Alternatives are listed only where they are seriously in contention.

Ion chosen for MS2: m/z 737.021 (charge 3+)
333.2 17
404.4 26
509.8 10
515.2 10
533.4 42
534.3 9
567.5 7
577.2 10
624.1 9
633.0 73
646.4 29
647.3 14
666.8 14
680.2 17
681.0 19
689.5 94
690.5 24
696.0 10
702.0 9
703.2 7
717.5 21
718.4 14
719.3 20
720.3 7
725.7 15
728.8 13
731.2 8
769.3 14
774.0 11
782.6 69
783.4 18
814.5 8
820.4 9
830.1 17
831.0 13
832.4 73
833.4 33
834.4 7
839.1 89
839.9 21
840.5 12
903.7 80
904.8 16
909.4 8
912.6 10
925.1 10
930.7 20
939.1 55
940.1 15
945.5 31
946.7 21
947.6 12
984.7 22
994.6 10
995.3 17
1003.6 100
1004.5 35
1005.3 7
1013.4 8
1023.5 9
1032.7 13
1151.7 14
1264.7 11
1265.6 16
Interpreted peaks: 333.2 (y3), 404.4 (y4), 533.4 (y5), 646.4 (y6), 717.5 (y7), 832.4 (y8), 945.5 (y9), 1151.7 (b9), 1264.7 (b10), 633.0 (b10^2+), 689.5 (b11^2+), 782.6 (b13^2+), 839.1 (b14^2+), 903.7 (b15^2+), 939.1 (b16^2+), 1003.6 (b17^2+), 814.5 (y8-H2O), 567.5 (b9-H2O^2+), 830.1 (b14-H2O^2+), 994.6 (b17-H2O^2+), 731.2 (precursor-H2O^3+), 534.3 (y5 M+1), 647.3 (y6 M+1), 833.4 (y8 M+1), 946.7 (y9 M+1)
Likeliest peptide: HLFYNETMDLIDALEAEGK (99%)
Modifications: none
Elemental formula: C98H149N23O33S
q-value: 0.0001
Order taken from the database: H1-D9, G18-K19

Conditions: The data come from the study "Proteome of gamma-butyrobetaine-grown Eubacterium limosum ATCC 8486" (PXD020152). Source species: Eubacterium limosum. The digestion used trypsin. What were the spectra measured on? Orbitrap Fusion. Fragment m/z values are accurate only to about 0.5.